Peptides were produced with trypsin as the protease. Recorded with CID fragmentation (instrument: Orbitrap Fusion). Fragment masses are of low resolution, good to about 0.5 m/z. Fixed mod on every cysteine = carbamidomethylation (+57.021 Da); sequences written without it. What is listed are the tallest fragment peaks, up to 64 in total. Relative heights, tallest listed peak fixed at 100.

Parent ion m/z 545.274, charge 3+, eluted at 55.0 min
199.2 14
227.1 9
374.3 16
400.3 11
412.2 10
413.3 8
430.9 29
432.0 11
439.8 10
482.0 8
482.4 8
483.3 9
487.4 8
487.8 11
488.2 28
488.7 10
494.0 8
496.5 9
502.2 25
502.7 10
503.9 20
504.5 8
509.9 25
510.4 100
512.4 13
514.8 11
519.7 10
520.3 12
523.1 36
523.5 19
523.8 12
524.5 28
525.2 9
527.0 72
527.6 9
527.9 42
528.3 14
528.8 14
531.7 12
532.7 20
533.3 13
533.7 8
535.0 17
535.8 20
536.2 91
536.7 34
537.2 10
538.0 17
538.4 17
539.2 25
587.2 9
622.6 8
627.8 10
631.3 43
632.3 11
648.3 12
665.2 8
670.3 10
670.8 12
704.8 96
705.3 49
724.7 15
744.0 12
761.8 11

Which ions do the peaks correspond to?
374.3 = y_4 | 400.3 = b_6++ | 487.4 = y_5 | 502.2 = b_8++ | 622.6 = b_11-NH3++ | 631.3 = y_7 | 632.3 = y_7 isotope | 670.3 = y_13++ | 744.0 = y_14++

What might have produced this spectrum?
FM(ox)NKDFGFSGILGGK [99%]

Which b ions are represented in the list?
b6 and b8.

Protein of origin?
Pectin acetylesterase 7 (PAE7, Q940J8), residues 89 to 103 (other genes whose proteins hold it: 2).